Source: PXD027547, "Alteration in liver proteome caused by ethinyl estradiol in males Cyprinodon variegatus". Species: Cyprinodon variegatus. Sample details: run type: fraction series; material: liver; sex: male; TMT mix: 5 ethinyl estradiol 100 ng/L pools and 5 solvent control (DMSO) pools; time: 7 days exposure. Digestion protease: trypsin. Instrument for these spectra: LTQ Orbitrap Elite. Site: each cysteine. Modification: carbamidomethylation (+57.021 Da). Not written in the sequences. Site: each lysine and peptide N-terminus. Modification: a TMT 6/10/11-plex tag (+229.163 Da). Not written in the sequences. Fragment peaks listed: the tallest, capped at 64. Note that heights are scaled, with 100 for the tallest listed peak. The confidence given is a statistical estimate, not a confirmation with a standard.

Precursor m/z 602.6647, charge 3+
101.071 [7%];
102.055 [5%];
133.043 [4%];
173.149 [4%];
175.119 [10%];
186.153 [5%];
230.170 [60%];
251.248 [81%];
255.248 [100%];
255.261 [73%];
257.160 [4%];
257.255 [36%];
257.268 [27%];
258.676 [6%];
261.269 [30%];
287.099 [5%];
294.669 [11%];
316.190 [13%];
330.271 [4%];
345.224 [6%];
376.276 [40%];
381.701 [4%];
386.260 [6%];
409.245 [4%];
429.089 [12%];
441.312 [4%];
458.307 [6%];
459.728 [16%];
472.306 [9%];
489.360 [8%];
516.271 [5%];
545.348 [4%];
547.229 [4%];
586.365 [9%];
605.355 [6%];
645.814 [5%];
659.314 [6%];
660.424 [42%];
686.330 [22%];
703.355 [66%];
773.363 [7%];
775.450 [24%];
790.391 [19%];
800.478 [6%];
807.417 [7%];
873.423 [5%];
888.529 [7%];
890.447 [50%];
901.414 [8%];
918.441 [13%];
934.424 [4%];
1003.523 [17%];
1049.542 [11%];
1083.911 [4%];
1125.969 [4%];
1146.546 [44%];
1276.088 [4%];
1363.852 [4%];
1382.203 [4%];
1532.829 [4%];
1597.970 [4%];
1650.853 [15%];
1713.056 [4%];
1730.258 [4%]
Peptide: SRDDSQLN(deam)GNIK, probability 0.99
Modified residues: deamidation on N8
Calculated mass: 1804.9685 Da
Mass error: +2.1 ppm
Share of listed intensity explained: 44%
Bonds covered: 8 of 11
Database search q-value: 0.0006
Protein match: Cell cycle control protein (A0A3Q2DYA0)
Protein's organism: Cyprinodon variegatus
Residues whose order the peaks leave open: S1-D3, G9-N10
Fragment assignments:
101.07 → Q immonium
230.17 → intact tag
287.10 → internal N(deam)GN
294.67 → b3²⁺
376.28 → y1
459.73 → b6²⁺
489.36 → y2
516.27 → b7²⁺
659.31 → b10²⁺
660.42 → y4
686.33 → b4-NH3
703.36 → b4
773.36 → b5-NH3
775.45 → y5
790.39 → b5
888.53 → y6
890.45 → a6
901.41 → b6-NH3
918.44 → b6
1146.55 → b8